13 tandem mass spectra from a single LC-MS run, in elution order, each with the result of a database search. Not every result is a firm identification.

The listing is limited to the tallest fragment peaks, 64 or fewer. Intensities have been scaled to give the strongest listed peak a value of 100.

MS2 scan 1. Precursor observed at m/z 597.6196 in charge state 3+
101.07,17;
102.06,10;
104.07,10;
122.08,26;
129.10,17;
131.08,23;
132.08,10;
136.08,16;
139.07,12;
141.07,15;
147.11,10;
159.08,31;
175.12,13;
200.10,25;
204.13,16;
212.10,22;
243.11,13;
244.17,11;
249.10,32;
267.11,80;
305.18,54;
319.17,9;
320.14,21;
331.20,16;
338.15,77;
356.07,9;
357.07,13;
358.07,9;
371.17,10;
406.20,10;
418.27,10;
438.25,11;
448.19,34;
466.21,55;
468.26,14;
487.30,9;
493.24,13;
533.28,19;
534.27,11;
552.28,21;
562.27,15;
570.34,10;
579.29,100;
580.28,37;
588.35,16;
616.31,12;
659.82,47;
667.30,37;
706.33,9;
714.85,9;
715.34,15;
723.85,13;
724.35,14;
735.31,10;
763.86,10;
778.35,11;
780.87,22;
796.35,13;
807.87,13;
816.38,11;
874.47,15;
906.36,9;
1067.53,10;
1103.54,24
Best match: ASANQSQGGDGTQTSRPK via the M+1 peak
ID confidence: confident, 99%
Modified residues: none; Theoretical neutral mass: 1788.8351 Da; Bonds covered: 11 of 17; Protein's organism: Marchantia polymorpha
Fragment annotation:
m/z 101.07: immonium Q
m/z 129.10: y1-18
m/z 131.08: a2
m/z 141.07: b2-18
m/z 147.11: y1
m/z 159.08: b2
m/z 212.10: b3-18
m/z 243.11: QGG internal
m/z 244.17: y2
m/z 487.30: y4
m/z 552.28: y11^2
m/z 570.34: y5-18
m/z 588.35: y5
m/z 616.31: y12^2
m/z 659.82: y13^2
m/z 714.85: y14-18^2
m/z 715.34: y14-17^2
m/z 723.85: y14^2
m/z 724.35: y14^2 M+1
m/z 780.87: y15^2
m/z 807.87: y16-17^2
m/z 816.38: y16^2
m/z 874.47: y8
m/z 1103.54: y11

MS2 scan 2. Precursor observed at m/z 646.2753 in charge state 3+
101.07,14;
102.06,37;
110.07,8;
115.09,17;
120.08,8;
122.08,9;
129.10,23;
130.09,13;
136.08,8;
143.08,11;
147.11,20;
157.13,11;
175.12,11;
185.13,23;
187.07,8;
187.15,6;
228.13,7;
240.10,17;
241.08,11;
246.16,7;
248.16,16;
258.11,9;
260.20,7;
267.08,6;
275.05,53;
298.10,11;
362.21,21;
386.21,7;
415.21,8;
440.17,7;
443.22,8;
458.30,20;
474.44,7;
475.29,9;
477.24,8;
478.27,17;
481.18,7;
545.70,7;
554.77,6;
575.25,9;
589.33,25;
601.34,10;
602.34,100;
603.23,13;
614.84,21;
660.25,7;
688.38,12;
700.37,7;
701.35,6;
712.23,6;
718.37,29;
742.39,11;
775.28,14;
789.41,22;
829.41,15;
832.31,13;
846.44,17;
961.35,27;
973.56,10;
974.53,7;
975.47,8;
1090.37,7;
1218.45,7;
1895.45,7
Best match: AAC[+57.0215]HYGDGEEQENLNTK via the M+1 peak
ID confidence: confident, 99%
Modified residues: carbamidomethylation on C3; Theoretical neutral mass: 1934.8065 Da; Bonds covered: 14 of 16; Protein's organism: Marchantia polymorpha
Fragment annotation:
m/z 101.07: immonium Q
m/z 102.06: immonium E
m/z 110.07: immonium H
m/z 115.09: a2
m/z 129.10: y1-18
m/z 130.09: y1-17
m/z 136.08: immonium Y
m/z 143.08: b2
m/z 147.11: y1
m/z 248.16: y2
m/z 362.21: y3
m/z 415.21: y7-17^2
m/z 440.17: b4
m/z 443.22: NLNT internal
m/z 475.29: y4
m/z 481.18: b9^2
m/z 545.70: b10^2
m/z 589.33: y5
m/z 603.23: b5
m/z 660.25: b6
m/z 700.37: y6-18
m/z 701.35: y6-17
m/z 718.37: y6
m/z 775.28: b7
m/z 829.41: y7-17
m/z 832.31: b8
m/z 846.44: y7
m/z 961.35: b9
m/z 975.47: y8
m/z 1090.37: b10
m/z 1218.45: b11

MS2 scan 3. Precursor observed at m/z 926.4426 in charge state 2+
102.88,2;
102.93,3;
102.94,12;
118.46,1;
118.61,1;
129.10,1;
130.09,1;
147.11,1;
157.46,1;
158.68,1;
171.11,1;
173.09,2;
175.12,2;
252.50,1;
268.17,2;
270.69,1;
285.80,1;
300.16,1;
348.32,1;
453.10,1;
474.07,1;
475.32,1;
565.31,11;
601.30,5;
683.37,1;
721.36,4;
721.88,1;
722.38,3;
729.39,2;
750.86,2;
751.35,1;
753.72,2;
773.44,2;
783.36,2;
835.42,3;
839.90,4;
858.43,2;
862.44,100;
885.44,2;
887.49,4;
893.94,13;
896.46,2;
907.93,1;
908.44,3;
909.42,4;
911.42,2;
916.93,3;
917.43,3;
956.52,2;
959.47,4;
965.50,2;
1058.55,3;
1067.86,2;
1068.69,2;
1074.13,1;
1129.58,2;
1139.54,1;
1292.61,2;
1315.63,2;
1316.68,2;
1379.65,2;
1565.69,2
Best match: ATLGESSM[+15.9949]VTEKGPNGEK via the M+1 peak
ID confidence: confident, 99%
Modified residues: oxidation on M8; Theoretical neutral mass: 1849.8728 Da; Bonds covered: 10 of 17
Fragment annotation:
m/z 129.10: y1-18
m/z 130.09: y1-17
m/z 147.11: y1
m/z 173.09: b2
m/z 268.17: b3-18
m/z 601.30: y6
m/z 729.39: y7
m/z 750.86: b15-18^2
m/z 751.35: b15-17^2
m/z 783.36: y15^2
m/z 839.90: y16^2
m/z 858.43: y8
m/z 893.94: prec-64^2
m/z 916.93: prec-18^2
m/z 917.43: prec-17^2
m/z 959.47: y9
m/z 1058.55: y10
m/z 1292.61: y12
m/z 1379.65: y13
m/z 1565.69: y15

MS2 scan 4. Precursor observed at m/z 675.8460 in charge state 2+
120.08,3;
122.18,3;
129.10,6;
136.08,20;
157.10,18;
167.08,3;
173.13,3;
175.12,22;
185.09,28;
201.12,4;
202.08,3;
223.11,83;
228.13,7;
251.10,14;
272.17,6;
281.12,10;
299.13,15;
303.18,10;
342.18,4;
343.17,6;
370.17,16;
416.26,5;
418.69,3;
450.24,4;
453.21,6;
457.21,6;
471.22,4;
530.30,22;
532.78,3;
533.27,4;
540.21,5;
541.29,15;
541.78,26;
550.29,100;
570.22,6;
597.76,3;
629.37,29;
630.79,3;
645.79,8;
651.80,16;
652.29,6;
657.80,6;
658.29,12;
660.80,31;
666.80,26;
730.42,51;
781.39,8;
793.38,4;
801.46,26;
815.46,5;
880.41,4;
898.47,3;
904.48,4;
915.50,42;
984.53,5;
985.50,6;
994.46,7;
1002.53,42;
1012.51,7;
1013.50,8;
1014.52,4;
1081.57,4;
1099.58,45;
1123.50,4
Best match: SYPSNATVNIQR via the M+1 peak
ID confidence: confident, 99%
Modified residues: none; Theoretical neutral mass: 1348.6735 Da; Bonds covered: 10 of 11
Fragment annotation:
m/z 136.08: immonium Y
m/z 157.10: PS-28 internal
m/z 167.08: PS-18 internal
m/z 173.13: TV-28 internal
m/z 175.12: y1
m/z 185.09: PS internal
m/z 201.12: TV internal
m/z 202.08: SN internal
m/z 223.11: a2
m/z 228.13: NI internal
m/z 251.10: b2
m/z 281.12: PSN-18 internal
m/z 299.13: PSN internal
m/z 303.18: y2
m/z 370.17: PSNA internal
m/z 416.26: y3
m/z 471.22: PSNAT internal
m/z 530.30: y4
m/z 541.29: y10-18^2
m/z 541.78: y10-17^2
m/z 550.29: y10^2
m/z 629.37: y5
m/z 730.42: y6
m/z 801.46: y7
m/z 898.47: y8-17
m/z 915.50: y8
m/z 984.53: y9-18
m/z 985.50: y9-17
m/z 1002.53: y9
m/z 1081.57: y10-18
m/z 1099.58: y10

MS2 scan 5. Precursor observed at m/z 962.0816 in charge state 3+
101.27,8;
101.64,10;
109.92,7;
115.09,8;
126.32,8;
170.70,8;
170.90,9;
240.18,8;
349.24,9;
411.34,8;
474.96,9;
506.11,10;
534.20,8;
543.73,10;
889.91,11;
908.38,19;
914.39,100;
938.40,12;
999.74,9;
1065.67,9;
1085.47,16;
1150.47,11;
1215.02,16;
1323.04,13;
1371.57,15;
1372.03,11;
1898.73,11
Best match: no peptide assigned

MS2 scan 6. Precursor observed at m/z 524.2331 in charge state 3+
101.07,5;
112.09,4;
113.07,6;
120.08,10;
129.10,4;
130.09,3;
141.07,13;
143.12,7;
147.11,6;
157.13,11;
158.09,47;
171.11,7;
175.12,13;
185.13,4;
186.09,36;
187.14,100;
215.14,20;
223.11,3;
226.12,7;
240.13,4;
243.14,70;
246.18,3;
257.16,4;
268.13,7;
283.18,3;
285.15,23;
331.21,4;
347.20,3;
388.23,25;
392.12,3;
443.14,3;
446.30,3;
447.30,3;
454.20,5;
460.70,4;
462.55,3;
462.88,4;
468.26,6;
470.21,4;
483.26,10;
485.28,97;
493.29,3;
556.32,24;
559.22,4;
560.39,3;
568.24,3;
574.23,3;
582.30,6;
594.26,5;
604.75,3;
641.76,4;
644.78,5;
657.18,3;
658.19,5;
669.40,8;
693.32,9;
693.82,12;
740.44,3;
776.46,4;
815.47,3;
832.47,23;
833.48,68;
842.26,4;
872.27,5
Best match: NAVFGDSSALAPGGVR and an iron(III) ion in place of three protons (+52.911 Da), position not fixed by the fragments
ID confidence: fairly confident, 90%
Fragment annotation:
m/z 112.09: immonium R-17
m/z 120.08: immonium F
m/z 143.12: AV-28 internal
m/z 157.13: AL-28 internal
m/z 158.09: a2
m/z 171.11: AV internal
m/z 175.12: y1
m/z 185.13: AL internal
m/z 186.09: b2
m/z 226.12: APG internal
m/z 243.14: y5^2
m/z 257.16: a3
m/z 268.13: b3-17
m/z 285.15: b3
m/z 331.21: y3
m/z 388.23: y4
m/z 468.26: y5-17
m/z 485.28: y5
m/z 556.32: y6
m/z 657.18: b6
m/z 669.40: y7
m/z 740.44: y8

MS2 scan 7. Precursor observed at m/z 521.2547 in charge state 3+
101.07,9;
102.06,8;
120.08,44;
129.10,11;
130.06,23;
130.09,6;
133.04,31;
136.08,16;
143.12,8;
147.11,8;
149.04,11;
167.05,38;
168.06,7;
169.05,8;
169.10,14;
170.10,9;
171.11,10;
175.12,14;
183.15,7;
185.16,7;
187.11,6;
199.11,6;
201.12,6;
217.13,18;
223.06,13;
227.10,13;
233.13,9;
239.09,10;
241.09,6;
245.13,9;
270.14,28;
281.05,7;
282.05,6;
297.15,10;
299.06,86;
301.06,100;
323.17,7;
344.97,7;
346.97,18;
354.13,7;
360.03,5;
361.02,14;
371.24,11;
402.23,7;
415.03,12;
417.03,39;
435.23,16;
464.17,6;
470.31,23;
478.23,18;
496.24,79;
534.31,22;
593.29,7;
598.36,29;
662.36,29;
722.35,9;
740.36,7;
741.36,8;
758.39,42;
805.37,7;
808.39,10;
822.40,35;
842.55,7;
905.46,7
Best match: PATPEPFC[+57.0215]QVM[+15.9949]LR
ID confidence: confident, 99%
Modified residues: carbamidomethylation on C8 and oxidation on M11; Theoretical neutral mass: 1560.7429 Da; Mass error: -0.4 ppm; Bonds covered: 9 of 12; Protein's organism: Marchantia polymorpha
Fragment annotation:
m/z 101.07: immonium Q
m/z 102.06: immonium E
m/z 120.08: immonium F
m/z 133.04: immonium C(cam)
m/z 169.10: b2
m/z 175.12: y1
m/z 270.14: b3
m/z 323.17: y5-17^2
m/z 371.24: y3-64
m/z 435.23: y3
m/z 470.31: y4-64
m/z 478.23: b5-18
m/z 496.24: b5
m/z 534.31: y4
m/z 593.29: b6
m/z 598.36: y5-64
m/z 662.36: y5
m/z 722.35: b7-18
m/z 740.36: b7
m/z 758.39: y6-64
m/z 805.37: y6-17
m/z 822.40: y6

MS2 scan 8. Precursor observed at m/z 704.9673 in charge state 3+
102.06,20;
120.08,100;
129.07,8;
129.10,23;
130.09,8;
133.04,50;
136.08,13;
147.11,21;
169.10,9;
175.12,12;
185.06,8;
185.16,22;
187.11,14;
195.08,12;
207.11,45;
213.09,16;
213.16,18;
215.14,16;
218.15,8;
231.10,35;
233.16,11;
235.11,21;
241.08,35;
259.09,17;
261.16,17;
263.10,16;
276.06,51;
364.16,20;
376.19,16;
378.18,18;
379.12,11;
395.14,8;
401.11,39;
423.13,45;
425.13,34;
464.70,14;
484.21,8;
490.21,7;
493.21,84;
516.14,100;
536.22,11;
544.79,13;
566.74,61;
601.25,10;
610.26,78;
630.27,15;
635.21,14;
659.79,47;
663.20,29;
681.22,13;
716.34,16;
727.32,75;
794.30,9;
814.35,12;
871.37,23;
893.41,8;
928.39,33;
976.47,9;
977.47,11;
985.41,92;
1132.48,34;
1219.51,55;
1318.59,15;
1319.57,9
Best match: EEC[+57.0215]DFIVSFGGGSPHDC[+57.0215]AK via the M+1 peak
ID confidence: confident, 99%
Modified residues: carbamidomethylation on C3 and carbamidomethylation on C17; Theoretical neutral mass: 2110.8724 Da; Bonds covered: 15 of 18; Protein's organism: Marchantia polymorpha
Fragment annotation:
m/z 102.06: a1
m/z 120.08: immonium F
m/z 129.10: y1-18
m/z 130.09: y1-17
m/z 133.04: immonium C(cam)
m/z 147.11: y1
m/z 169.10: VS-18 internal
m/z 185.16: IV-28 internal
m/z 187.11: VS internal
m/z 207.11: SF-28 internal
m/z 213.16: IV internal
m/z 218.15: y2
m/z 231.10: a2
m/z 233.16: FI-28 internal
m/z 235.11: SF internal
m/z 241.08: b2-18
m/z 259.09: b2
m/z 261.16: FI internal
m/z 263.10: DF internal
m/z 276.06: C[+57.0215]D internal
m/z 364.16: y6^2
m/z 376.19: DFI internal
m/z 378.18: y3
m/z 401.11: b3-18
m/z 423.13: C[+57.0215]DF internal
m/z 464.70: y9^2
m/z 484.21: y10-18^2
m/z 493.21: y4
m/z 516.14: b4-18
m/z 536.22: C[+57.0215]DFI internal
m/z 566.74: y11^2
m/z 601.25: y12-18^2
m/z 610.26: y12^2
m/z 630.27: y5
m/z 659.79: y13^2
m/z 663.20: b5-18
m/z 681.22: b5
m/z 716.34: y14^2
m/z 727.32: y6
m/z 794.30: b6
m/z 814.35: y7
m/z 871.37: y8
m/z 928.39: y9
m/z 985.41: y10
m/z 1132.48: y11
m/z 1219.51: y12
m/z 1318.59: y13

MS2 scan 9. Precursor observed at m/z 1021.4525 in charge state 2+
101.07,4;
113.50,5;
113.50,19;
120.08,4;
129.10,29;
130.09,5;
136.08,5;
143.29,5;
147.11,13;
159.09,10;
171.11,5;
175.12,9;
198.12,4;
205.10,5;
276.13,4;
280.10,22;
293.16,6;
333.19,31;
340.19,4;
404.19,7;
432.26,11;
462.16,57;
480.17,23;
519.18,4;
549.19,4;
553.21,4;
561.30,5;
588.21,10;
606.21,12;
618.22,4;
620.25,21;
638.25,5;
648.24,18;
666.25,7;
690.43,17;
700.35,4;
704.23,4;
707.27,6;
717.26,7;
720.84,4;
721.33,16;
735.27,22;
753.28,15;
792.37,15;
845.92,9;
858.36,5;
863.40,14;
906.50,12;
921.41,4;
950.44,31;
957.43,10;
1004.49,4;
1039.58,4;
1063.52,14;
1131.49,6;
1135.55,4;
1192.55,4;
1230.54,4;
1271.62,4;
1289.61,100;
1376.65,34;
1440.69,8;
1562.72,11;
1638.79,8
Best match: EAC[+47.9847]KWSPELSAAC[+57.0215]EVWK
ID confidence: fairly confident, 90%
Modified residues: trioxidation on C3 and carbamidomethylation on C13; Theoretical neutral mass: 2040.8921 Da; Mass error: -0.8 ppm; Bonds covered: 15 of 16
Fragment annotation:
m/z 129.10: y1-18
m/z 130.09: y1-17
m/z 147.11: y1
m/z 159.09: immonium W
m/z 280.10: C[+47.9847]K internal
m/z 333.19: y2
m/z 340.19: PEL internal
m/z 432.26: y3
m/z 462.16: b4-18
m/z 480.17: b4
m/z 553.21: C[+47.9847]KWS internal
m/z 561.30: y4
m/z 638.25: a5
m/z 648.24: b5-18
m/z 666.25: b5
m/z 721.33: y5
m/z 735.27: b6-18
m/z 753.28: b6
m/z 792.37: y6
m/z 845.92: y14^2
m/z 863.40: y7
m/z 921.41: y15^2
m/z 950.44: y8
m/z 1063.52: y9
m/z 1192.55: y10
m/z 1289.61: y11
m/z 1376.65: y12
m/z 1562.72: y13

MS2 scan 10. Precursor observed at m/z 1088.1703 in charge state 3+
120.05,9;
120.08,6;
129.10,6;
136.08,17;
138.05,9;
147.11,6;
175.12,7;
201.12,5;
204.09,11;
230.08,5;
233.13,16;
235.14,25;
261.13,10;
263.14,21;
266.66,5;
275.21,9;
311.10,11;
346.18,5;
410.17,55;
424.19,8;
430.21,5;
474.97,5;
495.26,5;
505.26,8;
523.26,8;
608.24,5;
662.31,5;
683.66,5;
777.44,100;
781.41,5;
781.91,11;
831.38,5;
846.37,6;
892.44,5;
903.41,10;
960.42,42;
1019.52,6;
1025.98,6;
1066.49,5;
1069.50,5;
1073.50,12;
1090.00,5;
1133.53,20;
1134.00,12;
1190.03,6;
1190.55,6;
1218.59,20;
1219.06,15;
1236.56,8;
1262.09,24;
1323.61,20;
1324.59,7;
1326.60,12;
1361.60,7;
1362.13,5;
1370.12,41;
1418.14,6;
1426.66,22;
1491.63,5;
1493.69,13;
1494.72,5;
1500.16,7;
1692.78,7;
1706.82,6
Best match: VYM[+15.9949]ISESGLSEELDQAGISYIGGPEDDDKK via the M+1 peak
ID confidence: confident, 99%
Modified residues: oxidation on M3; Theoretical neutral mass: 3260.4918 Da; Bonds covered: 19 of 29; Protein's organism: Marchantia polymorpha
Fragment annotation:
m/z 129.10: y1-18
m/z 136.08: immonium Y
m/z 147.11: y1
m/z 201.12: IS internal
m/z 233.13: M[+15.9949]I-28 internal
m/z 235.14: a2
m/z 261.13: M[+15.9949]I internal
m/z 263.14: b2
m/z 275.21: y2
m/z 311.10: YM[+15.9949] internal
m/z 346.18: b3-64
m/z 410.17: b3
m/z 424.19: YM[+15.9949]I internal
m/z 505.26: y4
m/z 523.26: b4
m/z 662.31: y12^2
m/z 846.37: y7
m/z 903.41: y8
m/z 960.42: y9
m/z 1073.50: y10
m/z 1090.00: y20^2
m/z 1133.53: y21^2
m/z 1218.59: y23^2
m/z 1236.56: y11
m/z 1262.09: y24^2
m/z 1323.61: y12
m/z 1326.60: y25^2
m/z 1361.60: y26-17^2
m/z 1370.12: y26^2
m/z 1418.14: y27-17^2
m/z 1426.66: y27^2
m/z 1493.69: y14
m/z 1500.16: y28^2
m/z 1692.78: y16

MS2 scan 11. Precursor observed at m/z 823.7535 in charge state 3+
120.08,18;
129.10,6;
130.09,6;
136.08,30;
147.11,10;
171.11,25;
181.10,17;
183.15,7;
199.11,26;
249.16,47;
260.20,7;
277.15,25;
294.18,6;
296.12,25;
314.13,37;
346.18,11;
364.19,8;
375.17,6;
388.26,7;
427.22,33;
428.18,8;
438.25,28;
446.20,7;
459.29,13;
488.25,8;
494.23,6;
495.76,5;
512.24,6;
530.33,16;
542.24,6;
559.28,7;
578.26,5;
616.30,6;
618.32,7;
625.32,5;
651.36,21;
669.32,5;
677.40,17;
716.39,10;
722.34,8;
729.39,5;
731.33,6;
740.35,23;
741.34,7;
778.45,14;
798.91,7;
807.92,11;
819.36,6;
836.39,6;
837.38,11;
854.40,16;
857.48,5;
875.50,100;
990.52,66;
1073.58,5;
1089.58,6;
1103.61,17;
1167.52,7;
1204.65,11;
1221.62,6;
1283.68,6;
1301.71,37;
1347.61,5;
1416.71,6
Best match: LYSFSAANPTDPTIDPTFAAQLK via the M+1 peak
ID confidence: confident, 99%
Modified residues: none; Theoretical neutral mass: 2467.2271 Da; Bonds covered: 17 of 22
Fragment annotation:
m/z 120.08: immonium F
m/z 129.10: y1-18
m/z 130.09: y1-17
m/z 136.08: immonium Y
m/z 147.11: y1
m/z 171.11: PT-28 internal
m/z 181.10: PT-18 internal
m/z 199.11: PT internal
m/z 249.16: a2
m/z 260.20: y2
m/z 277.15: b2
m/z 296.12: PTD-18 internal
m/z 314.13: PTD internal
m/z 346.18: b3-18
m/z 364.19: b3
m/z 388.26: y3
m/z 427.22: DPTI internal
m/z 428.18: NPTD internal
m/z 438.25: y8^2
m/z 459.29: y4
m/z 488.25: PTFAA internal
m/z 495.76: y9^2
m/z 512.24: PTDPT internal
m/z 530.33: y5
m/z 625.32: PTDPTI internal
m/z 651.36: y12^2
m/z 669.32: b6
m/z 677.40: y6
m/z 722.34: b7-18
m/z 740.35: b7
m/z 778.45: y7
m/z 798.91: y15-18^2
m/z 807.92: y15^2
m/z 836.39: b8-18
m/z 837.38: b8-17
m/z 854.40: b8
m/z 857.48: y8-18
m/z 875.50: y8
m/z 990.52: y9
m/z 1103.61: y10
m/z 1167.52: b11
m/z 1204.65: y11
m/z 1301.71: y12
m/z 1347.61: b13-18

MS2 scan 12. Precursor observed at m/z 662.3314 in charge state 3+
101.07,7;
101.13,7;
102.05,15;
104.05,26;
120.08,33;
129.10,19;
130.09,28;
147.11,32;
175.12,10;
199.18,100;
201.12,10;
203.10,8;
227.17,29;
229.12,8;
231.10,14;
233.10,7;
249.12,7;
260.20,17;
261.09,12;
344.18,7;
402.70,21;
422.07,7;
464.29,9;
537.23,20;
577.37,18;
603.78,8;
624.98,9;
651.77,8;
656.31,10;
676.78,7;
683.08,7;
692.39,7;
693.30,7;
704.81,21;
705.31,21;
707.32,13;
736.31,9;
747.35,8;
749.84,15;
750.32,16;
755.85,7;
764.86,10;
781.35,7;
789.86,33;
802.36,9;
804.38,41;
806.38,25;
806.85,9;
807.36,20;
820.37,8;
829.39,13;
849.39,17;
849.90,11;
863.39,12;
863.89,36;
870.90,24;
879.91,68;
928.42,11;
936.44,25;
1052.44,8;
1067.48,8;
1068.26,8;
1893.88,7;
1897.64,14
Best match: LITELIGSPEDSDLGFLK with a calcium ion in place of two protons (+37.947 Da); the site is not settled
ID confidence: fairly confident, 90%
Protein's organism: Marchantia polymorpha
Fragment annotation:
m/z 102.05: immonium E
m/z 120.08: immonium F
m/z 129.10: y1-18
m/z 130.09: y1-17
m/z 147.11: y1
m/z 199.18: a2
m/z 201.12: DL-28 internal
m/z 203.10: TE-28 internal
m/z 227.17: b2
m/z 229.12: DL internal
m/z 231.10: TE internal
m/z 260.20: y2
m/z 344.18: ITE internal
m/z 464.29: y4
m/z 577.37: y5
m/z 651.77: y12^2
m/z 656.31: prec-18^3
m/z 692.39: y6
m/z 755.85: y14-18^2
m/z 764.86: y14^2
m/z 820.37: y15-18^2
m/z 829.39: y15^2
m/z 870.90: y16-18^2
m/z 879.91: y16^2
m/z 936.44: y17^2

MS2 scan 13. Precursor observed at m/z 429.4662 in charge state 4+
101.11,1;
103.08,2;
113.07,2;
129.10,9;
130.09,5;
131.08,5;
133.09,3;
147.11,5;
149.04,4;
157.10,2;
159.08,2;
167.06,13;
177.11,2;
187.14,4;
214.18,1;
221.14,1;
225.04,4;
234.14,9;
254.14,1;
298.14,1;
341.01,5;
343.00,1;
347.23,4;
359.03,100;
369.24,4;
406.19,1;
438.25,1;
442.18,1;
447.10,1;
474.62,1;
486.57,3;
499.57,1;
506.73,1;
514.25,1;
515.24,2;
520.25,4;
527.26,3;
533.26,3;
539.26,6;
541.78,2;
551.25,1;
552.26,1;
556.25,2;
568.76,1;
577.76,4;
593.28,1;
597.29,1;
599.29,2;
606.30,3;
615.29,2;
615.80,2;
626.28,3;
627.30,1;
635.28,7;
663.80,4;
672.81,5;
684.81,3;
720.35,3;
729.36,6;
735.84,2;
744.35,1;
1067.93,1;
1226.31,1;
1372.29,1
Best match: VGTLDSLLTLSDDLSK plus a calcium ion in place of two protons (+37.947 Da), site not determined
ID confidence: fairly confident, 90%
Fragment annotation:
m/z 101.11: immonium K
m/z 129.10: a2
m/z 130.09: y1-17
m/z 147.11: y1
m/z 157.10: b2
m/z 234.14: y2
m/z 347.23: y3
m/z 506.73: y9-17^2
m/z 515.24: y9^2
m/z 615.29: y11^2
m/z 615.80: y11^2 M+1
m/z 663.80: y12-18^2
m/z 672.81: y12^2
m/z 720.35: y13-18^2
m/z 729.36: y13^2

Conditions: The specimen is from Marchantia polymorpha. Sample details: run type: fraction series; material: thallus with rhizoids; pooled conditions: Tak-1, Tak-2, Mpfer-1, Mpmri-1; extract: strong cation exchange fractionation; fraction: SCX fraction 6. For digestion, trypsin was used. Setup: Q Exactive Plus, HCD.